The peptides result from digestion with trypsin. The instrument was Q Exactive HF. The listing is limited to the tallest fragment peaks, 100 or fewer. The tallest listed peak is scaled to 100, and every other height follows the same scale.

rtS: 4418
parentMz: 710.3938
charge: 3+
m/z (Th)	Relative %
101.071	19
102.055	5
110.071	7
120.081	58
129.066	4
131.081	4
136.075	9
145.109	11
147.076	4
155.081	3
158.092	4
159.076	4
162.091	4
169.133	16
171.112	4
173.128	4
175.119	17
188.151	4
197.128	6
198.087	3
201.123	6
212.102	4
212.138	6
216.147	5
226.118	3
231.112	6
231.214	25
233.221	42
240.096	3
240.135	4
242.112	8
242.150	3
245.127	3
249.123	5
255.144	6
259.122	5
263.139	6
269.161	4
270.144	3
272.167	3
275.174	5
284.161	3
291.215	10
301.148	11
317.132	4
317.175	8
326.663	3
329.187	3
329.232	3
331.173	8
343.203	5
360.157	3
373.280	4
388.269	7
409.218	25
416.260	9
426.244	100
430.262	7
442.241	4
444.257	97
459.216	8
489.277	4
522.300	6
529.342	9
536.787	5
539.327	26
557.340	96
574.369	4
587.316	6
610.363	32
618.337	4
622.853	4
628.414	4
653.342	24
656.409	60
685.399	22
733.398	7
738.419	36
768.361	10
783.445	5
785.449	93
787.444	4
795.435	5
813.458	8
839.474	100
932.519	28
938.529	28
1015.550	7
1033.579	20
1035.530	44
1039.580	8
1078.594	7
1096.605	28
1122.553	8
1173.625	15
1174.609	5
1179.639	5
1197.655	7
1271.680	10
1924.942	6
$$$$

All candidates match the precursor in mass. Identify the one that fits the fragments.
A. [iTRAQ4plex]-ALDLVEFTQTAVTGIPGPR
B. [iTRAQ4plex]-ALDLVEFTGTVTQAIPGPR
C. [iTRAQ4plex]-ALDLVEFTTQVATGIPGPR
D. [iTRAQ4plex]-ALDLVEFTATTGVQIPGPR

Answer: B

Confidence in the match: 99%
Identified fragments: y8 = 839.474; y4 = 426.244; b3 = 444.257; b4 = 557.340; b6 = 785.449; b5 = 656.409; imm. F = 120.081; y7 = 738.419; y6 = 610.363; y9 = 938.529; b7 = 932.519; y11 = 1096.605; y5 = 539.327; y4-NH3 = 409.218; b8 = 1033.579; imm. Q = 101.071; y1 = 175.119; b10-H2O = 1173.625; intact tag = 145.109; internal-TQA = 301.148; a4 = 529.342; a3 = 416.260; y10 = 1039.580; y11-H2O = 1078.594; b8-H2O = 1015.550; y12 = 1197.655; internal-FT-H2O = 231.112; y5-NH3 = 522.300; y2-NH3 = 255.144; internal-TV = 201.123; imm. E = 102.055; internal-FT = 249.123; b1 = 216.147; y12-H2O = 1179.639; internal-TG = 159.076; internal-TV-CO = 173.128; a1 = 188.151; internal-TG-CO = 131.081; a5 = 628.414; y1-NH3 = 158.092; internal-PG = 155.081; y2 = 272.167; b2 = 329.232; y3 = 329.187